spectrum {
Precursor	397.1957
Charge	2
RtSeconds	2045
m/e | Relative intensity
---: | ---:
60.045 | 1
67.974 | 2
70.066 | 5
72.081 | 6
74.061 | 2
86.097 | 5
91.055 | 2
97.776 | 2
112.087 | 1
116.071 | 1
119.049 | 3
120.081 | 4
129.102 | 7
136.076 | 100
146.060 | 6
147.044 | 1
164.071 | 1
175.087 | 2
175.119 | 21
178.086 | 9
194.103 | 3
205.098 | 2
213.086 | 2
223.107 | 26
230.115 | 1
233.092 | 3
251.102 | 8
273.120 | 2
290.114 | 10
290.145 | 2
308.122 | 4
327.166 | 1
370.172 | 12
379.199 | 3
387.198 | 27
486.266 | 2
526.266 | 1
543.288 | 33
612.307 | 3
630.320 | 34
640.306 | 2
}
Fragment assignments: 136.076 -> imm(Y) | 630.320 -> y6 | 543.288 -> y5 | 387.198 -> y3 | 223.107 -> a2 | 175.119 -> y1 | 370.172 -> y3-NH3 | 290.114 -> b3-H2O | 251.102 -> b2 | 72.081 -> imm(V) | 70.066 -> imm(P) | 308.122 -> b3 | 233.092 -> b2-H2O | 612.307 -> y6-H2O | 486.266 -> y4 | 273.120 -> y2-NH3 | 213.086 -> PD internal | 290.145 -> y2 | 112.087 -> imm(R-NH3) | 60.045 -> imm(S) | 526.266 -> y5-NH3
Candidate peptides:
1) YSGVPDR (very strong)
Modifications: none
Chemical formula: C34H52N10O12
Share of listed intensity explained: 84%
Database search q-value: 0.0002
Residues whose order the peaks leave open: none

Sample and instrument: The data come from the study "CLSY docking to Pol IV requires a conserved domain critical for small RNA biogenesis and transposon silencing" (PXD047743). Species sampled: Arabidopsis thaliana. Conditions of this sample: material: flowers, immunoprecipitated. Proteins were proteolysed with trypsin. The instrument used was Q Exactive.